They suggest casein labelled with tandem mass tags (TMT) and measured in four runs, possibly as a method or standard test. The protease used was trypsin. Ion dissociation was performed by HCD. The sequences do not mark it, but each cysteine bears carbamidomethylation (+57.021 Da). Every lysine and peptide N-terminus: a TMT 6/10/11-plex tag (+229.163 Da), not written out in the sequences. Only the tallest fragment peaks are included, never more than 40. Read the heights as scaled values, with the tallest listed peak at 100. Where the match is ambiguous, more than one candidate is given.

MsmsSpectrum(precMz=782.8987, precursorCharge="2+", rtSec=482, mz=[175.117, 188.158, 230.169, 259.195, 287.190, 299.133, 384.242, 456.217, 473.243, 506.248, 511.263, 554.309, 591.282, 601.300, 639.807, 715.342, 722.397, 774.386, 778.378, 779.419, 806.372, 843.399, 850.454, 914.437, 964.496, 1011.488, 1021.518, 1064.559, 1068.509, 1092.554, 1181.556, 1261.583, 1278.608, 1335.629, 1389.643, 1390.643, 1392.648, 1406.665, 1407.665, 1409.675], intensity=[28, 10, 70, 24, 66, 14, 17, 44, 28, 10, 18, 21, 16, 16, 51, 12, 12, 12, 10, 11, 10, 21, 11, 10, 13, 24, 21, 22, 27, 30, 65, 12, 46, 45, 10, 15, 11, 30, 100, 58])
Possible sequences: {"GPP[Oxidation]GPAGANGAP[Oxidation]GQR": "75%", "other": "25%"}
Precursor neutral mass: 1563.783 Da
Peak assignments: 175.117 (y(1)), 230.169 (cleaved tag), 259.195 (a(1)), 287.190 (b(1)), 299.133 (int P[Oxidation]GQ), 384.242 (b(2)), 456.217 (y(4)-NH3), 473.243 (y(4)), 506.248 (y(11)^2), 554.309 (b(4)), 591.282 (y(13)^2), 601.300 (y(6)), 639.807 (y(14)^2), 715.342 (y(7)), 722.397 (b(6)), 774.386 (parent-NH3^2), 779.419 (b(7)), 843.399 (y(9)), 850.454 (b(8)), 914.437 (y(10)), 964.496 (b(9)), 1011.488 (y(11)), 1021.518 (b(10)), 1064.559 (a(11)), 1068.509 (y(12)), 1092.554 (b(11)), 1181.556 (y(13)), 1261.583 (y(14)-NH3), 1278.608 (y(14))